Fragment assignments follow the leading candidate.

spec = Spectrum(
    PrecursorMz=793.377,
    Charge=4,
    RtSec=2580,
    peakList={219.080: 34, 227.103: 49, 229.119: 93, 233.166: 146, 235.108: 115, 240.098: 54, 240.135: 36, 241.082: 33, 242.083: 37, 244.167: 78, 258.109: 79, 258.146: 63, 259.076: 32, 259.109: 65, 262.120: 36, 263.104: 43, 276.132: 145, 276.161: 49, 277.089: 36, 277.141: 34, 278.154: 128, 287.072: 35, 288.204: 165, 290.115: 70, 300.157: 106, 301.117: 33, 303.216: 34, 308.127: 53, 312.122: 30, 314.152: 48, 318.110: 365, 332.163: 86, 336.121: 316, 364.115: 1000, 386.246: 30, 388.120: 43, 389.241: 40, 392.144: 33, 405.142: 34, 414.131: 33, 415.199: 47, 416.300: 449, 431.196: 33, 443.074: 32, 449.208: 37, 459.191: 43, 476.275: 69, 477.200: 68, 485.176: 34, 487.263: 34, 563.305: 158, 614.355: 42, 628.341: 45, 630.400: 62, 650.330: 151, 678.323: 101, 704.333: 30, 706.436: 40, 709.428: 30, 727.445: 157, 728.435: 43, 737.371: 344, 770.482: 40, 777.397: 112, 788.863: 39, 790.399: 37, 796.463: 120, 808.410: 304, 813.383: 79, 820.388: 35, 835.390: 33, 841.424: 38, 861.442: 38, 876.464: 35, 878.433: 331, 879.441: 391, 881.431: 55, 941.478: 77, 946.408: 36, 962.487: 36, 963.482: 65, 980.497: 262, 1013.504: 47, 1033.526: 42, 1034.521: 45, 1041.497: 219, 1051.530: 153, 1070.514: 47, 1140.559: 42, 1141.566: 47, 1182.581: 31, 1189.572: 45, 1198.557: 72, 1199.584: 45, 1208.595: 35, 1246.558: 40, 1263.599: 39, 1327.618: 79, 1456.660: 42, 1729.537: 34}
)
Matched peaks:
389.241: y3 +LEK
476.275: y4 +S
563.305: y5 +S
650.330: y6 +S
737.371: y7 +S
808.410: y8 +A
879.441: y9 +A
980.497: y10 +T
1051.530: y11 +A
1198.557: y12 +M[Oxidation]
1327.618: y13 +E
229.119: b2 +DI
614.355: b5 +KEK
727.445: b6 +L
878.433: b7 +C[Trioxidation]
1041.497: b8 +Y
1140.559: b9 +V
258.146: y2-H2O
790.399: y8-H2O
861.442: y9-H2O
962.487: y10-H2O
963.482: y10-NH3
1033.526: y11-H2O
709.428: b6-H2O
1013.504: a8
788.863: parent-H2O(4+)
300.157: internal ALD
392.144: internal DFE
485.176: internal C[Trioxidation]YVA
1034.521: y11-H2O isotope
1141.566: b9 isotope
Peptide candidates:
* DIKEKLC[Trioxidation]YVALDFEQEM[Oxidation]ATAASSSSLEK | 90%
Explained intensity: 39% | Bond coverage: 17 of 27 | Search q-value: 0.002

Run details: Sample: Homo sapiens. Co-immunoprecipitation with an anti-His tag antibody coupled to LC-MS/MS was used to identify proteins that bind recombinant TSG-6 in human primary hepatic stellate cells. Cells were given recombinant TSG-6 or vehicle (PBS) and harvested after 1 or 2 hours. Conditions of this sample: material: primary hepatic stellate cells; treatment: recombinant His-tagged TSG-6; time: 2 h; extract: anti-His tag co-immunoprecipitation. Peptides were produced with trypsin as the protease. Instrument: Orbitrap Fusion (fragmentation by HCD).